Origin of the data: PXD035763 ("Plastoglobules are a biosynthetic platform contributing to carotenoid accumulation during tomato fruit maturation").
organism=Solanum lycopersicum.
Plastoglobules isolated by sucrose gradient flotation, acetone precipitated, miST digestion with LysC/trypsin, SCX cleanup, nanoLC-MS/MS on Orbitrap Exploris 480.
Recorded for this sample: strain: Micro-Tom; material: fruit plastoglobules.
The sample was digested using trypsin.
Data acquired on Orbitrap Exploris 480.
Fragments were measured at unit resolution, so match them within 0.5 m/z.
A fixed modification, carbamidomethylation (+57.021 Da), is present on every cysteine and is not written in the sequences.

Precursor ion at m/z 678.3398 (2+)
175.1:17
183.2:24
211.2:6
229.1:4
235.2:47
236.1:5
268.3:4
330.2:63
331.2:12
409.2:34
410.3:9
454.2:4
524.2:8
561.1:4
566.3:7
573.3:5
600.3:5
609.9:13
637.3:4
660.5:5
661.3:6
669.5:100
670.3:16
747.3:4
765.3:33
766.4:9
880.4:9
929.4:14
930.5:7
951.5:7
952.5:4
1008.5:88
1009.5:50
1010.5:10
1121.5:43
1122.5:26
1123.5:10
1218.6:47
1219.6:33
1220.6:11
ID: HPIGADQLDYAR 0.99
PTMs: none | Molecular formula: C59H90N18O19 | Calculated mass: 1354.6630 Da | Mass error: +1.5 ppm | Explained intensity: 84% | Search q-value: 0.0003 | Order not shown by the fragments: Y10-A11
Assignments: y1 at 175.1, y2-NH3 at 229.1, b2 at 235.2, b3-H2O at 330.2, y3 at 409.2, y3 isotope at 410.3, y4 at 524.2, y10^2+ at 561.1, b6-H2O at 573.3, y11^2+ at 609.9, y5 at 637.3, p-H2O^2+ at 669.5, y6-H2O at 747.3, y6 at 765.3, y6 isotope at 766.4, y7 at 880.4, b9-H2O at 929.4, y8 at 951.5, y8 isotope at 952.5, y9 at 1008.5, y9 isotope at 1009.5, y10 at 1121.5, y10 isotope at 1122.5, y11 at 1218.6, y11 isotope at 1219.6